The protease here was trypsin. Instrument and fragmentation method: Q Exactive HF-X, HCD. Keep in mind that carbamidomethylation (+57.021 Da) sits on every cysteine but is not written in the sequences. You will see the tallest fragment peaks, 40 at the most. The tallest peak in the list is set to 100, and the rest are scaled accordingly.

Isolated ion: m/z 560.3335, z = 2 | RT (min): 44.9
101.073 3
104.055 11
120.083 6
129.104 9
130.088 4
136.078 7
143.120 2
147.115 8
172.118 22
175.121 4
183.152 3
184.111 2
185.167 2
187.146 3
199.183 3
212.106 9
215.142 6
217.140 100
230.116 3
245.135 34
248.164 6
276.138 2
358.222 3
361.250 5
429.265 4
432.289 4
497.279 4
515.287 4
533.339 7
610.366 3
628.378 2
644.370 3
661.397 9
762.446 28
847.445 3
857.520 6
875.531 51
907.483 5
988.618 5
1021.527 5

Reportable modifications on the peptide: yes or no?
No modification to report.

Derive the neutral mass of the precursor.
It comes to 1118.652 Da, via (m/z − 1.00728) × 2.

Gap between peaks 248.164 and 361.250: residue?
Subtraction gives 113.086, which matches the residue mass of leucine or isoleucine (L/I) (113.084).

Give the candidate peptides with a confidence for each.
- MILTQTALTK (0.99)

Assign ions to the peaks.
101.073 -> immonium Q, 104.055 -> immonium M, 129.104 -> y1-H2O, 130.088 -> y1-NH3, 147.115 -> y1, 187.146 -> int LT-CO, 212.106 -> int TQ-H2O, 215.142 -> int LT, 217.140 -> a2, 230.116 -> int TQ, 245.135 -> b2, 248.164 -> y2, 358.222 -> b3, 361.250 -> y3, 429.265 -> y8-H2O(2+), 432.289 -> y4, 533.339 -> y5, 644.370 -> y6-NH3, 661.397 -> y6, 762.446 -> y7, 857.520 -> y8-H2O, 875.531 -> y8, 988.618 -> y9